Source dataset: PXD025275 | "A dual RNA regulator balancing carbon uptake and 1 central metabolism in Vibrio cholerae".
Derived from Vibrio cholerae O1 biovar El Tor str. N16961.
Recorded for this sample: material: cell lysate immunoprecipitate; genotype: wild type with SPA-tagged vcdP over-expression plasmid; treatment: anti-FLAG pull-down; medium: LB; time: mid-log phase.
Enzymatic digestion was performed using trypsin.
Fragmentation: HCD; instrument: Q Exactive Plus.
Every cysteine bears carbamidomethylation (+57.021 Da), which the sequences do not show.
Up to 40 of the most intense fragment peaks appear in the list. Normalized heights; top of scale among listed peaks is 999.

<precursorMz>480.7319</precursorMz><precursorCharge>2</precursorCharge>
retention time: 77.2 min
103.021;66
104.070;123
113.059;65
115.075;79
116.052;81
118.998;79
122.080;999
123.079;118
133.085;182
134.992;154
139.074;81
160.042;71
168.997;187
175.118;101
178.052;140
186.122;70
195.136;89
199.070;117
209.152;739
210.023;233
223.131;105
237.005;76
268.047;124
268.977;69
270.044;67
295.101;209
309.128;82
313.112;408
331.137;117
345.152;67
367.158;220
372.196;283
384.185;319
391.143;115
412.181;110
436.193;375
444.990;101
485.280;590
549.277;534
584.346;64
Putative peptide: [Gln->pyro-Glu]-QSNVLNM[Oxidation]R
Confidence: secure, 99%
Next best: nothing close
Formula: C38H65N13O14S; Calculated mass: 959.4495 Da; Precursor mass error: -0.2 ppm; Explained intensity: 40%; Bond coverage: 5 of 7; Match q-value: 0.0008; Protein match: Iron(III) ABC transporter, ATP-binding protein (VC_A0230, Q9KMT9); Residues: 82-89; Neutral mass: 959.449 Da
Annotated peaks:
103.021;66 = n/a
104.070;123 = n/a
113.059;65 = n/a
115.075;79 = n/a
116.052;81 = n/a
118.998;79 = n/a
122.080;999 = n/a
123.079;118 = n/a
133.085;182 = n/a
134.992;154 = n/a
139.074;81 = n/a
160.042;71 = n/a
168.997;187 = n/a
175.118;101 = y1
178.052;140 = n/a
186.122;70 = n/a
195.136;89 = n/a
199.070;117 = b2
209.152;739 = n/a
210.023;233 = n/a
223.131;105 = n/a
237.005;76 = n/a
268.047;124 = n/a
268.977;69 = n/a
270.044;67 = n/a
295.101;209 = b3-H2O
309.128;82 = n/a
313.112;408 = b3
331.137;117 = n/a
345.152;67 = n/a
367.158;220 = n/a
372.196;283 = y3-CH4SO
384.185;319 = a4
391.143;115 = n/a
412.181;110 = b4
436.193;375 = y3
444.990;101 = n/a
485.280;590 = y4-CH4SO
549.277;534 = y4
584.346;64 = y5-CH4SO